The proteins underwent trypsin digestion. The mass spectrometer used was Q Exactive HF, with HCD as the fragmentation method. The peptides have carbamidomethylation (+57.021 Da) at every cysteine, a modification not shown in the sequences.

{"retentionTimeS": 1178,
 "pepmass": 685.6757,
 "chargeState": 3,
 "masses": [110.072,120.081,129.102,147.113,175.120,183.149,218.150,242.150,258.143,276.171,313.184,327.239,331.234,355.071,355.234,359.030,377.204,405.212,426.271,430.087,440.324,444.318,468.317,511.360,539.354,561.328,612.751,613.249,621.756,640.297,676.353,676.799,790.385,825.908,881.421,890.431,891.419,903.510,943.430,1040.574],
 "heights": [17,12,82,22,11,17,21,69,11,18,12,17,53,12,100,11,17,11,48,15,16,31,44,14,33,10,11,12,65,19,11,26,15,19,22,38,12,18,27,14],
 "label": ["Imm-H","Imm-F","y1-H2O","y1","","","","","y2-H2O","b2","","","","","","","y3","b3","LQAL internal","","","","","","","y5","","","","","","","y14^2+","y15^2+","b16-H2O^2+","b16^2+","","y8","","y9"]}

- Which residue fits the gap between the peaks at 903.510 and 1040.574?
  Here the gap is 137.064, a match for histidine (H) with its residue mass of 137.059.

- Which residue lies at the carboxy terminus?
  Lysine, i.e. K.

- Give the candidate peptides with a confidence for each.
  FKEAADSEHHTLQALTEK, 0.99

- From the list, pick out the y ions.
  y1, y3, y5, y8, y9, y14 and y15.

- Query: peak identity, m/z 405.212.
  The ion b3 gives the peak at m/z 405.212; it corresponds to the first 3 residues (FKE), charge 1+.

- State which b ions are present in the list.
  b2, b3 and b16.